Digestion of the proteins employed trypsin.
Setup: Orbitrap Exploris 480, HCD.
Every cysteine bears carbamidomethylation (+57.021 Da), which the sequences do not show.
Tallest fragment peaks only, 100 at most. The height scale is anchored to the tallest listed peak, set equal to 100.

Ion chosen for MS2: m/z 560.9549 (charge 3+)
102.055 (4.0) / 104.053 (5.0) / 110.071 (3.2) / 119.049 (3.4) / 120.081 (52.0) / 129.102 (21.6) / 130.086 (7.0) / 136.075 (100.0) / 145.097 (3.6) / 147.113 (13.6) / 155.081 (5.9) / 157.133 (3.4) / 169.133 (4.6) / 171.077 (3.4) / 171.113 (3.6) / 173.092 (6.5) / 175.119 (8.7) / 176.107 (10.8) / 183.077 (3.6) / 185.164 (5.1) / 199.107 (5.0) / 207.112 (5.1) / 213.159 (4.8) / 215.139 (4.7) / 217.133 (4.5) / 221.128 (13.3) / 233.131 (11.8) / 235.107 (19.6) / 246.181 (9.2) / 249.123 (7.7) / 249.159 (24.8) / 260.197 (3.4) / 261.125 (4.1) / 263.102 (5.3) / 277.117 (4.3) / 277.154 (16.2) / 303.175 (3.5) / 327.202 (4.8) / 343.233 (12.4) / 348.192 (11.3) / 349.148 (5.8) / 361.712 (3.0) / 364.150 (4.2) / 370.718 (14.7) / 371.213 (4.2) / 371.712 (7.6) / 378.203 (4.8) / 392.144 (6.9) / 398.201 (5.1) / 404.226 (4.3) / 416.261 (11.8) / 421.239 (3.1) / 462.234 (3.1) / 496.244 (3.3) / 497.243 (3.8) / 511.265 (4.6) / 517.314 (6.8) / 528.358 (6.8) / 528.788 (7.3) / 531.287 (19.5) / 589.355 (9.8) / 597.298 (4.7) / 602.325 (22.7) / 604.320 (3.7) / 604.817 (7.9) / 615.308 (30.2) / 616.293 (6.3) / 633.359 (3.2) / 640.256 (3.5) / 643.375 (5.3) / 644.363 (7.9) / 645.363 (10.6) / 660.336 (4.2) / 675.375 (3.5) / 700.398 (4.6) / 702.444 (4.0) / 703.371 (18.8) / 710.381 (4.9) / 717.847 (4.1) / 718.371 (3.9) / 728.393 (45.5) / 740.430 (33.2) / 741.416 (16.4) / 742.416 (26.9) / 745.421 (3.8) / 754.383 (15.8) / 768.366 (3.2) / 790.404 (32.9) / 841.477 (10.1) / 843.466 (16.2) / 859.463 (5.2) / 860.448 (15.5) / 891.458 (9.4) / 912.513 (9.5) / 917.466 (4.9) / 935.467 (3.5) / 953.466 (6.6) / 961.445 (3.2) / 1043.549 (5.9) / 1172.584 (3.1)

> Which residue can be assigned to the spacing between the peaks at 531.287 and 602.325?
A gap of 71.038 fits alanine (A), residue mass 71.037.

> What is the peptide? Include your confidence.
KGGSLGDLYSTADLQR [secure, 99%]

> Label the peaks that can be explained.
136.075 = imm. Y, 728.393 = b8, 790.404 = y7, 615.308 = b7, 602.325 = y5, 531.287 = y4, 703.371 = y6, 416.261 = y3, 891.458 = b9, 175.119 = y1, 953.466 = y8, 710.381 = b8-H2O, 597.298 = b7-H2O, 700.398 = a8, 303.175 = y2, 768.366 = y15-NH3++
Likely also present: FTDFEMATPDGKPVK [z=3] - 147.113 = y1, 246.181 = y2, 249.123 = b2, 343.233 = y3, 364.150 = b3, 640.256 = b5, 643.375 = y6, 740.430 = y7, 841.477 = y8, 912.513 = y9, 1043.549 = y10